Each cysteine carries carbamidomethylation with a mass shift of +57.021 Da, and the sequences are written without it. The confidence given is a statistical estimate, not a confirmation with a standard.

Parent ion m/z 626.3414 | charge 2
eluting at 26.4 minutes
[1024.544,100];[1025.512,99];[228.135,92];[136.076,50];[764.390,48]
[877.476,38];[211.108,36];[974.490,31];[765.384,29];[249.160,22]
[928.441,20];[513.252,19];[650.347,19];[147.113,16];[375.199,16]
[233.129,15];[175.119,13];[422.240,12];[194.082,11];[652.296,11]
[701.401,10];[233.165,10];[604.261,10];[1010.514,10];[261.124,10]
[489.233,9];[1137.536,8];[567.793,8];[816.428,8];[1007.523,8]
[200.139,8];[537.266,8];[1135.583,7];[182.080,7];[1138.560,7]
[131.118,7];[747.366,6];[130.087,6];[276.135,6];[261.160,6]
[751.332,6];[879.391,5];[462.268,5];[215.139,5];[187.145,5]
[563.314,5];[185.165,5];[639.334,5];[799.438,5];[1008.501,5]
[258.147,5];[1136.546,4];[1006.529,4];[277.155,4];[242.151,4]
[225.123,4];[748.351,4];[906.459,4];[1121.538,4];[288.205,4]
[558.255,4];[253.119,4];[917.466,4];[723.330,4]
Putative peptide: VQFLNSTSSIR (confidence 99%)
Intensity explained: 45%
Bonds covered: 8 of 10
Fragment annotation: 1024.544: y9+; 228.135: b2+; 764.390: y7+; 877.476: y8+; 211.108: b2-NH3+; 650.347: y6+; 375.199: b3+; 175.119: y1+; 233.165: internal-FL-CO; 1007.523: y9-NH3+; 200.139: a2+; 1135.583: y10-NH3+; 747.366: y7-NH3+; 276.135: internal-QF; 261.160: internal-FL; 462.268: y4+; 563.314: y5+; 1006.529: y9-H2O+; 288.205: y2+
Apparently also in the isolation window: VQPYLDDFQK, charge 2, m/z 626.82; its peaks: 147.113: y1+; 422.240: y3+; 537.266: y4+; 652.296: y5+; 765.384: y6+; 928.441: y7+

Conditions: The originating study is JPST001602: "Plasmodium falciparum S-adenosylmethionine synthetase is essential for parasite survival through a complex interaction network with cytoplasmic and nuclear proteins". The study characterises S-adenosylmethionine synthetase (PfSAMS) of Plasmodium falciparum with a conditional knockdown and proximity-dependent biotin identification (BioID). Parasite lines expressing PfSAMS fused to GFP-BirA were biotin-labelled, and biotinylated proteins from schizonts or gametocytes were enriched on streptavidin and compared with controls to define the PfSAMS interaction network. Recorded for this sample: organism: Plasmodium falciparum; strain: NF54; extract: streptavidin pull-down of biotinylated proteins; method: nanoLC-MS/MS Orbitrap Exploris 480 DDA positive mode. The peptides come from proteins digested with trypsin. The method of fragmentation was HCD.